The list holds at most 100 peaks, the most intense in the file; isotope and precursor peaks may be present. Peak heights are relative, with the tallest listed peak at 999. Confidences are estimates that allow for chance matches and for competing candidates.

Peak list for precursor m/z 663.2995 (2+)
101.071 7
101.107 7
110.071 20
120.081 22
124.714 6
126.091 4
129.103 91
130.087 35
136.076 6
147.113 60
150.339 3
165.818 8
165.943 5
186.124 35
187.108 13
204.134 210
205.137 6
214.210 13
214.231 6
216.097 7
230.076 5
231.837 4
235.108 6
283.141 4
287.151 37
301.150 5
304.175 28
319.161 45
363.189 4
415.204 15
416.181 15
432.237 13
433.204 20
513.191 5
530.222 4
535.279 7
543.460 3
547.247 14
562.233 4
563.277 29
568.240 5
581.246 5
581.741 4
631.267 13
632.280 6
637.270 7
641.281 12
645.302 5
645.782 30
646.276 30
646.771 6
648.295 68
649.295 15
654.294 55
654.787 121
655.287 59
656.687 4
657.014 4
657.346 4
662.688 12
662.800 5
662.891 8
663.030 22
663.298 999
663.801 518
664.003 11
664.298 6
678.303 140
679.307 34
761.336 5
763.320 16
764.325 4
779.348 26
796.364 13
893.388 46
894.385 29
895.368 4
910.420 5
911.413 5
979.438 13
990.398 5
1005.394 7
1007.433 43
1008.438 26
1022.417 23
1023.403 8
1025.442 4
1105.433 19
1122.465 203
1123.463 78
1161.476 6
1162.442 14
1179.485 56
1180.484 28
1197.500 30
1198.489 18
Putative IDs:
* FRQMDTNNDGK - 99%
Monoisotopic mass: 1324.5830 Da | Precursor error: +1.1 ppm
Labelled peaks: immonium Q = 101.071, immonium K = 101.107, immonium F = 120.081, y1-H2O = 129.103, y1-NH3 = 130.087, y1 = 147.113, y2-H2O = 186.124, y2-NH3 = 187.108, y2 = 204.134, y2 iso1 = 205.137, int(TN) = 216.097, int(ND) = 230.076, b2-NH3 = 287.151, y3-H2O = 301.150, b2 = 304.175, y3 = 319.161, b3-NH3 = 415.204, y4-NH3 = 416.181, b3 = 432.237, y4 = 433.204, y5-NH3 = 530.222, a4 = 535.279, y5 = 547.247, b4 = 563.277, b10-H2O(2+) = 581.246, y6-NH3 = 631.267, y6 = 648.295, y6 iso1 = 649.295, parent-H2O(2+) = 654.294, parent-NH3(2+) = 654.787, parent-NH3(2+) iso1 = 655.287, parent(2+) = 663.298, parent(2+) iso1 = 663.801, parent(2+) iso2 = 664.298, b5 = 678.303, b5 iso1 = 679.307, b6-H2O = 761.336, y7 = 763.320, y7 iso1 = 764.325, b6 = 779.348, b7 = 893.388, b7 iso1 = 894.385, a8 = 979.438, y9-NH3 = 1005.394, b8 = 1007.433, b8 iso1 = 1008.438, y9 = 1022.417, b9-NH3 = 1105.433, b9 = 1122.465, b9 iso1 = 1123.463, b10-H2O = 1161.476, b10 = 1179.485, b10 iso1 = 1180.484

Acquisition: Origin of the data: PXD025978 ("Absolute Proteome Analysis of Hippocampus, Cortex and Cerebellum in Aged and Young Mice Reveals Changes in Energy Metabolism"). Origin (species): Mus musculus. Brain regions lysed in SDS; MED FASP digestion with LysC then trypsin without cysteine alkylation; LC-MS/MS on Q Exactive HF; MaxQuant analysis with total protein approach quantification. The sample: strain: C57BL/10J; extract: SDS lysate, MED FASP LysC and trypsin digest. Proteolysis: trypsin. Which instrument and fragmentation? Q Exactive HF and HCD.